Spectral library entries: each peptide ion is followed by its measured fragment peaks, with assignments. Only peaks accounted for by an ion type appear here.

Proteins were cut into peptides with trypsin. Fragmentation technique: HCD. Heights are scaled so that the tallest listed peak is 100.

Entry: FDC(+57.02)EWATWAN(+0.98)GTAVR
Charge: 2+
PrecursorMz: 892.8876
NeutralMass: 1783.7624
m_z: [159.092, 175.119, 235.107, 262.086, 263.103, 276.065, 290.080, 345.223, 405.108, 423.133, 476.159, 503.293, 547.193, 552.176, 591.186, 600.305, 601.296, 618.319, 689.357, 710.260, 738.252, 809.288, 875.436, 958.466, 976.484, 1029.508, 1047.521, 1215.586, 1233.601, 1362.638, 1363.646]
int: [9, 16, 6, 7, 15, 8, 28, 6, 16, 27, 17, 100, 7, 18, 7, 6, 7, 68, 77, 9, 10, 12, 62, 6, 97, 11, 99, 6, 55, 10, 11]
ann: ["immonium W", "y1", "a2", "int. C(+57.02)E-CO", "b2", "int. DC(+57.02)", "int. C(+57.02)E", "y3", "int. DC(+57.02)E", "b3", "int. C(+57.02)EW", "y5", "int. C(+57.02)EWA", "b4", "int. DC(+57.02)EW", "y6-H2O", "y6-NH3", "y6", "y7", "a5", "b5", "b6", "y8", "y9-H2O", "y9", "y10-H2O", "y10", "y11-H2O", "y11", "y12", "y12 13C"]
Reliability: secure